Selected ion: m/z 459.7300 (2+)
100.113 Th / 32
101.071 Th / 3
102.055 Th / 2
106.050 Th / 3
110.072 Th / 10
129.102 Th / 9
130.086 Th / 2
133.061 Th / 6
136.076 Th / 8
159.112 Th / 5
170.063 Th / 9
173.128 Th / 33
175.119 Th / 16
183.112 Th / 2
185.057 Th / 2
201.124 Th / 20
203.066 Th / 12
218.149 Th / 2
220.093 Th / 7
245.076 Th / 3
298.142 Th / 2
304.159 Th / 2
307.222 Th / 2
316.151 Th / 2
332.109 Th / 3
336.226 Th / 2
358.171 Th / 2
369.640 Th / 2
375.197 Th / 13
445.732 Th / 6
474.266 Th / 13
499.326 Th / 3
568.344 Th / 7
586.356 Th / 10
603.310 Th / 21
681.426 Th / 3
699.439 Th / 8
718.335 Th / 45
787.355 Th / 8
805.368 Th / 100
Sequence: ISDEVAER (99%)
Mods: none | Explained intensity: 68% | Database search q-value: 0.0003 | Protein's organism: Mus musculus | Observed mass: 917.445 Da | Specificity: one end was not made by the enzyme | Residues the ladder does not order: none
Peak identities: {"102.055": "immonium E", "173.128": "a2", "175.119": "y1", "183.112": "b2-H2O", "185.057": "internal SD-H2O", "201.124": "b2", "203.066": "internal SD", "245.076": "internal DE", "298.142": "b3-H2O", "304.159": "y2", "316.151": "b3", "332.109": "internal SDE", "358.171": "y3-NH3", "375.197": "y3", "474.266": "y4", "603.310": "y5", "718.335": "y6", "787.355": "y7-H2O", "805.368": "y7"}

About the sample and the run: Material from Mus musculus was analysed. Sample conditions: material: brain. Peptides were generated by digestion with trypsin. MS used: Q Exactive.